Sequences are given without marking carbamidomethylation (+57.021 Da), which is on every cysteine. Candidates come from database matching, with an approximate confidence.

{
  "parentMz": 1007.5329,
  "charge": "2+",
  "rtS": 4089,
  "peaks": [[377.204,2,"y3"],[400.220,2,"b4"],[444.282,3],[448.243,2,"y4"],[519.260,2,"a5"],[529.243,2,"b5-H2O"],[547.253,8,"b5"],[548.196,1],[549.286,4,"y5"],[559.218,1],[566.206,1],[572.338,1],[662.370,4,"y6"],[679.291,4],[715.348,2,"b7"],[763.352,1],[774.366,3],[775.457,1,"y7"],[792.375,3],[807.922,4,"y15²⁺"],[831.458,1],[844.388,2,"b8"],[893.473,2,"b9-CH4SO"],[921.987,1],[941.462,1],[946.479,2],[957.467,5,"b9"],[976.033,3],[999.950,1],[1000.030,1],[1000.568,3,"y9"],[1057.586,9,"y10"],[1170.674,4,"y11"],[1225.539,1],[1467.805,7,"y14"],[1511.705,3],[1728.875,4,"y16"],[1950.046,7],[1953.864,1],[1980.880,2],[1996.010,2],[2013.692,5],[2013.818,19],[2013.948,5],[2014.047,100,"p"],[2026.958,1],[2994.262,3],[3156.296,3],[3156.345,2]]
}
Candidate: TAINM(+15.99)PAELGPQIITAETK
Conf.: high
Modified residues: oxidation on M5
Elemental formula: C87H148N22O30S
Calculated monoisotopic mass: 2013.0452 Da
Bonds covered: 12 of 18

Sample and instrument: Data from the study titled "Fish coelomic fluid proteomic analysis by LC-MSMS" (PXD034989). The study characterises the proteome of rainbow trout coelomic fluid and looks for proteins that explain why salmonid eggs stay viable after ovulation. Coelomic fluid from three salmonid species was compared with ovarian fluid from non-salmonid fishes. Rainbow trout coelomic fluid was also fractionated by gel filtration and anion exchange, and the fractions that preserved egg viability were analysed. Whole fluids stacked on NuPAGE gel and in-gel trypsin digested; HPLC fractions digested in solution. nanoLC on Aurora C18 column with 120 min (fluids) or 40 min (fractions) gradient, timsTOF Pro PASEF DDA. The protease here was trypsin. Instrument = timsTOF Pro.